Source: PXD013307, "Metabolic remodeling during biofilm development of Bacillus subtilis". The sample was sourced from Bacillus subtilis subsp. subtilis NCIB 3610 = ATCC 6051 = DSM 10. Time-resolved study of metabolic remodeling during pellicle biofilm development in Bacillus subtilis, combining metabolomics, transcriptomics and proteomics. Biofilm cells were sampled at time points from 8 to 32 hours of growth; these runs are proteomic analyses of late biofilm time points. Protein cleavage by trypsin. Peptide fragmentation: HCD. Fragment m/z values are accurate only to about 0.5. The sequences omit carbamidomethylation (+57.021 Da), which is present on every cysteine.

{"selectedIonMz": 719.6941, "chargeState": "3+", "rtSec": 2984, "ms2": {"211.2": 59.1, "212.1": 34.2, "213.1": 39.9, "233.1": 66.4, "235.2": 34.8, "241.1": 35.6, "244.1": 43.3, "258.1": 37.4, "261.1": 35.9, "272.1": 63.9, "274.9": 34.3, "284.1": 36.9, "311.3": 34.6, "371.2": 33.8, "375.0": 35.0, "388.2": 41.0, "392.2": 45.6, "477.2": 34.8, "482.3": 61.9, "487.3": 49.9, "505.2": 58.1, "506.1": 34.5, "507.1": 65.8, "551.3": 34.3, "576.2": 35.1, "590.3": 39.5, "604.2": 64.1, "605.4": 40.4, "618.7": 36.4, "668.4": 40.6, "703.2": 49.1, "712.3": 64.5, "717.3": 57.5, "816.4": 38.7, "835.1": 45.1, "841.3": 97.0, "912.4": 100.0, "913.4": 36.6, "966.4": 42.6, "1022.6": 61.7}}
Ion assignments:
912.4	y9
841.3	y8
712.3	y7
1022.6	y19^2+
211.2	b2
505.2	b4
487.3	y4
388.2	y3
816.4	b7
913.4	y9 M+1
Interpretation: IPYMLVVGDQEAEN[Ammonia-loss]GAVNVR
Confidence: 70%
Alternatives: anything else (prob. 30%)
Measured neutral mass: 2156.060 Da